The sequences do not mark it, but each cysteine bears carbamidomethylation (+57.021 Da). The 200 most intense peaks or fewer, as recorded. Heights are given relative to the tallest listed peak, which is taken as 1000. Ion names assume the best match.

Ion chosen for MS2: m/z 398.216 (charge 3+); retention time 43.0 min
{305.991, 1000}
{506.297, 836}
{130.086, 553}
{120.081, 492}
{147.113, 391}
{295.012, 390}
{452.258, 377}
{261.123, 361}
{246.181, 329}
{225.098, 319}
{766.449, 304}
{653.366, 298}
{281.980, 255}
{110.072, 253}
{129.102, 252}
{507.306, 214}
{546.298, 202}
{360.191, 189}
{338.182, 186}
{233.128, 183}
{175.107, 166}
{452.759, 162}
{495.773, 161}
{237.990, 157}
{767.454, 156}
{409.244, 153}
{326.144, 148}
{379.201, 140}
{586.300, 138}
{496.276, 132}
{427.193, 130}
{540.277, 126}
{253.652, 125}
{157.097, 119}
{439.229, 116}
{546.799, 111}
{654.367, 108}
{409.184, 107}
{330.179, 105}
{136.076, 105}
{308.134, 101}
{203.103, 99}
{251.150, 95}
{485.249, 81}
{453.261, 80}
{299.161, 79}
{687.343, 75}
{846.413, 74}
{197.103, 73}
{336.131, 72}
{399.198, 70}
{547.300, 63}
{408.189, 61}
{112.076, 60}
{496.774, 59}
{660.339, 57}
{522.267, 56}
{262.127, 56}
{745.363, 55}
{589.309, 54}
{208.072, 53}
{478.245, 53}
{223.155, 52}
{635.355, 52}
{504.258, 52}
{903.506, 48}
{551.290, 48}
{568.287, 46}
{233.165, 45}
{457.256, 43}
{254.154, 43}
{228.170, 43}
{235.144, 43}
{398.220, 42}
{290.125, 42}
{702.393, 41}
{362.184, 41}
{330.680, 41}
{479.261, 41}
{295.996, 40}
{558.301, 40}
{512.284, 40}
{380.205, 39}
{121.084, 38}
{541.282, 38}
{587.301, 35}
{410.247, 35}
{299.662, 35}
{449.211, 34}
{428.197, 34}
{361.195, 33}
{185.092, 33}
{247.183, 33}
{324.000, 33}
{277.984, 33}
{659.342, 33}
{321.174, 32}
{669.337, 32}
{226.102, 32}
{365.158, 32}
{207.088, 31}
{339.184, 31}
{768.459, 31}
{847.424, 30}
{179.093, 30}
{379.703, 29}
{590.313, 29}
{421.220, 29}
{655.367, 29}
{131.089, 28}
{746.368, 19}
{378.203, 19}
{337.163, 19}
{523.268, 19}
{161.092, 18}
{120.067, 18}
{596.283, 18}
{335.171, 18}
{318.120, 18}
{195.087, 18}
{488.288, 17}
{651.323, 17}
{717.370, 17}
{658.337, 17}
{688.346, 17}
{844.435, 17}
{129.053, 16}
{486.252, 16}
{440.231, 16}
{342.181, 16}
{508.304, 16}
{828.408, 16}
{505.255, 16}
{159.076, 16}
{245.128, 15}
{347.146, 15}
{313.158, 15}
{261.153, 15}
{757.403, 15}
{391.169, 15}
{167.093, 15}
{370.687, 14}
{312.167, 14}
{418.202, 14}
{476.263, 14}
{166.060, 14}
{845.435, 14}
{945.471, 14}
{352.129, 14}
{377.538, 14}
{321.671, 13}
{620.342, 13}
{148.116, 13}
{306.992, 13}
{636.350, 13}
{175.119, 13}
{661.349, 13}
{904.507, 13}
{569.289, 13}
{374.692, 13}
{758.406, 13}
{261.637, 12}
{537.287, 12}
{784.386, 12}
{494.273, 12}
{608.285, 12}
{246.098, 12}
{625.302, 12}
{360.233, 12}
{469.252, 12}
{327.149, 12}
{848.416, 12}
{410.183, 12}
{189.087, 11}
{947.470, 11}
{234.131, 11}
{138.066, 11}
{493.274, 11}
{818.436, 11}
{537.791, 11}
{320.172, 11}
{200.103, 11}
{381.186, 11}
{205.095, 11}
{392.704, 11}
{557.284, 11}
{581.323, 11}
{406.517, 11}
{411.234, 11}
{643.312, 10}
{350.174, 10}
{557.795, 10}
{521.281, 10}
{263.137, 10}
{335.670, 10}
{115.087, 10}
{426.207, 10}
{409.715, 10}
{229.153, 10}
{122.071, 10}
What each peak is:
  147.11 y_1
  246.18 y_2
  409.24 y_3
  506.30 y_4
  253.65 y_4^2
  653.37 y_5
  766.45 y_6
  903.51 y_7
  452.26 y_7^2
  495.77 y_8^2
  546.30 y_9^2
  203.10 b_2
  427.19 b_4
  540.28 b_5
  687.34 b_6
  392.70 b_7^2
  947.47 b_8
  129.10 y_1-H2O
  130.09 y_1-NH3
  228.17 y_2-H2O
  229.15 y_2-NH3
  488.29 y_4-H2O
  537.29 y_9-H2O^2
  185.09 b_2-H2O
  409.18 b_4-H2O
  205.10 b_4-H2O^2
  522.27 b_5-H2O
  261.64 b_5-H2O^2
  669.34 b_6-H2O
  335.17 b_6-H2O^2
  175.11 a_2
  399.20 a_4
  512.28 a_5
  398.22 precursor^3
  161.09 internal TS-CO
  189.09 internal TS
  197.10 internal SH-CO
  207.09 internal SH-H2O
  223.16 internal HL-CO
  225.10 internal SH
  233.13 internal PY-CO
  235.14 internal YV-CO
  245.13 internal FP
  251.15 internal HL
  261.12 internal PY
  263.14 internal YV
  308.13 internal TSH-H2O
  320.17 internal SHL-H2O
  326.14 internal TSH
  338.18 internal SHL
  360.19 internal PYV
  408.19 internal FPY
  439.23 internal TSHL
  485.25 internal SHLF
  110.07 immonium H
  120.08 immonium F
  136.08 immonium Y
  121.08 immonium F M+1
  131.09 y_1-NH3 M+1
  148.12 y_1 M+1
  226.10 internal SH M+1
  234.13 internal PY-CO M+1
  247.18 y_2 M+1
  254.15 y_4^2 M+1
  262.13 internal PY M+1
  327.15 internal TSH M+1
  335.67 b_6-H2O^2 M+1
  339.18 internal SHL M+1
  361.20 internal PYV M+1
  410.18 b_4-H2O M+1
  410.25 y_3 M+1
  428.20 b_4 M+1
  440.23 internal TSHL M+1
  452.76 y_7^2 M+1
  453.26 y_7^2 M+2
  486.25 internal SHLF M+1
  496.28 y_8^2 M+1
  496.77 y_8^2 M+2
  523.27 b_5-H2O M+1
  537.79 y_9-H2O^2 M+1
  541.28 b_5 M+1
  546.80 y_9^2 M+1
  547.30 y_9^2 M+2
  654.37 y_5 M+1
  655.37 y_5 M+2
  688.35 b_6 M+1
  767.45 y_6 M+1
  768.46 y_6 M+2
  904.51 y_7 M+1
Peptide call: TTSHLFPYVK
Match confidence: firm
Also possible: none close
Mods: none
Calculated mass: 1191.6288 Da
Intensity explained: 66%
Taxon: Homo sapiens
Residues the ladder does not order: none

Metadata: Sample organism: Homo sapiens. The technique used to fragment the peptides was HCD.